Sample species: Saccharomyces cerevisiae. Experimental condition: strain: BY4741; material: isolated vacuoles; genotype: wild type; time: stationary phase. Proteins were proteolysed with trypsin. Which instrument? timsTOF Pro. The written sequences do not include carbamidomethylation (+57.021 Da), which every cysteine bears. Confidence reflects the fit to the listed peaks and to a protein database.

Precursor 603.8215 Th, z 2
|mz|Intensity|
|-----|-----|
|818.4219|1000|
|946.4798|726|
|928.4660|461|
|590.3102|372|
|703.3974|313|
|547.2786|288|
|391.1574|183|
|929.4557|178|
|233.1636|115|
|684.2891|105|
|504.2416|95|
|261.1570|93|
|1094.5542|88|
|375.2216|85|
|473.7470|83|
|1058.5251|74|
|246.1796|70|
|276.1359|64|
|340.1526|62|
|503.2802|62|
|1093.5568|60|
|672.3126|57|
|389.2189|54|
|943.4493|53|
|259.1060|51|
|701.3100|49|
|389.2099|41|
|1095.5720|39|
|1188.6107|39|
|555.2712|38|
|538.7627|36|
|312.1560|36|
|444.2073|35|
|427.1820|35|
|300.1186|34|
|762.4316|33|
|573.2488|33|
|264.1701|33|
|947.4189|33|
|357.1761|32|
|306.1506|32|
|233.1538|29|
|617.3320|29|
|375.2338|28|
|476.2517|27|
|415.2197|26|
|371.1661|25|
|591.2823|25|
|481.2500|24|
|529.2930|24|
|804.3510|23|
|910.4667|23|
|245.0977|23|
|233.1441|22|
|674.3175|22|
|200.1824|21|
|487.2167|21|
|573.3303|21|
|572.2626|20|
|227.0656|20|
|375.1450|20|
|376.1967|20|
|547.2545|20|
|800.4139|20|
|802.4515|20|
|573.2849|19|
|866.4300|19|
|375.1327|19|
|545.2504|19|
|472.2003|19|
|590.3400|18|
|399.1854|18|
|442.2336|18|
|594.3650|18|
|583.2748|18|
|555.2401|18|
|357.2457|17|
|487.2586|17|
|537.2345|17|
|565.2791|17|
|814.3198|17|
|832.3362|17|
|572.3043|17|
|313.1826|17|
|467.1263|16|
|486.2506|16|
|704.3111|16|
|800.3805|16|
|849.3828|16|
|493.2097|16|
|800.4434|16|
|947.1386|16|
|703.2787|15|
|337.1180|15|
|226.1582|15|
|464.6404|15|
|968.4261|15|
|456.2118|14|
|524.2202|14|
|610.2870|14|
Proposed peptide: IFQDISQEVK
Match confidence: 99%
Molecular formula: C54H87N13O18
Monoisotopic mass: 1205.6292 Da
Share of listed intensity explained: 70%
Cleavages seen: 8 of 9
Organism: Saccharomyces cerevisiae
Measured neutral mass: 1205.628 Da
Peak annotations:
* 246.18 = y2
* 375.22 = y3
* 503.28 = y4
* 590.31 = y5
* 703.40 = y6
* 818.42 = y7
* 946.48 = y8
* 473.75 = y8(2+)
* 1093.56 = y9
* 547.28 = y9(2+)
* 261.16 = b2
* 389.22 = b3
* 504.24 = b4
* 617.33 = b5
* 486.25 = y4-NH3
* 572.30 = y5-H2O
* 573.28 = y5-NH3
* 800.41 = y7-H2O
* 928.47 = y8-H2O
* 929.46 = y8-NH3
* 538.76 = y9-NH3(2+)
* 487.22 = b4-NH3
* 943.45 = b8-H2O
* 233.16 = a2
* 476.25 = a4
* 357.18 = QDI internal
* 391.16 = FQD internal
* 444.21 = QDIS internal